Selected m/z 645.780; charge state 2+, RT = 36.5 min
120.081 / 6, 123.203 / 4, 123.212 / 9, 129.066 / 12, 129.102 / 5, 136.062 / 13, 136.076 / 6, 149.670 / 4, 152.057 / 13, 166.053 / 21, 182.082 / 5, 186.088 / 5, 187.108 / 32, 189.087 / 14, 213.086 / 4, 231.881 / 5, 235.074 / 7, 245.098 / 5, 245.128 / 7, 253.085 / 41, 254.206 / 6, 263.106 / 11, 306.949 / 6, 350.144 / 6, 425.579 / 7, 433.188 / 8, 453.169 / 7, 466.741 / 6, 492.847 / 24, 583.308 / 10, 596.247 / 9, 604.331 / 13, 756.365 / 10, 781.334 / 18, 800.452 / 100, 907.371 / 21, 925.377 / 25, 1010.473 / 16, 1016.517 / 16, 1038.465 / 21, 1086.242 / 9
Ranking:
1) (pyro)-QPSHYGQSGISM(ox) (confidence 99%)
Modified residues: cyclisation to pyroglutamate on the N-terminus and oxidation on M12 | Explained intensity: 36% | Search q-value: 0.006 | Protein match: Signal transducer and activator of transcription 6 (STAT6, P42226) | Residues: 825-836 | Neutral mass: 1289.545 Da
Annotated peaks: 136.076: Y immonium, 166.053: y1, 189.087: y2-CH4SO, 235.074: y2-H2O, 253.085: y2, 433.188: b4, 596.247: b5, 781.334: b7, 907.371: b9-H2O, 925.377: b9, 1010.473: a10, 1038.465: b10

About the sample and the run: Sample from Homo sapiens. Experimental condition: strain: C1R.B*35:01; material: B-lymphoblastoid cells; genotype: transfected with HLA-B*35:01; treatment: uninfected; extract: HLA class I peptides immunopurified with W6/32 antibody; fraction: pool 2. The peptides were analyzed without enzymatic digestion. These spectra were measured on Q Exactive.